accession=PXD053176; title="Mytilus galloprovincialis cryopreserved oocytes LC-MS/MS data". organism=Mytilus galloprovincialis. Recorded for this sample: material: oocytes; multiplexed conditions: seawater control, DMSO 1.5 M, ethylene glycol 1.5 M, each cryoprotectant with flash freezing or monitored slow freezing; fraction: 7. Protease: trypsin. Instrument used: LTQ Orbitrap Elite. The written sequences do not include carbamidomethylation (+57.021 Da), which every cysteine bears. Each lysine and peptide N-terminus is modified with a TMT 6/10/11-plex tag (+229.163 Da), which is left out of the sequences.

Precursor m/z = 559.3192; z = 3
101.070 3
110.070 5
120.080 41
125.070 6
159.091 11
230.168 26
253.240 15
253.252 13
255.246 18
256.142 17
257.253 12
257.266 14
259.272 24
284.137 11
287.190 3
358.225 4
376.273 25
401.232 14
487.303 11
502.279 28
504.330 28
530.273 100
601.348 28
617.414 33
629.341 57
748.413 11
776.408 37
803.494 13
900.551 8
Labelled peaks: 376.273 -> y1+ +K | 504.330 -> y2+ +Q | 617.414 -> y3+ +L | 803.494 -> y4+ +W | 900.551 -> y5+ +P | 287.190 -> b1+ +G | 401.232 -> b2+ +N | 530.273 -> b3+ +E | 629.341 -> b4+ +V | 776.408 -> b5+ +F | 487.303 -> y2-NH3+ | 502.279 -> a3+ | 601.348 -> a4+ | 748.413 -> a5+ | 256.142 -> int(PW-CO) | 284.137 -> int(PW) | 101.070 -> immonium Q | 120.080 -> immonium F | 159.091 -> immonium W | 230.168 -> intact tag
Peptide candidates:
1. GNEVFPWLQK (confidence 0.99)
Elemental formula: C74[13C]8H124N16[15N]2O19; Precursor error: -8.4 ppm; Bond coverage: 9 of 9; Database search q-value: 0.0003; Measured neutral mass: 1674.936 Da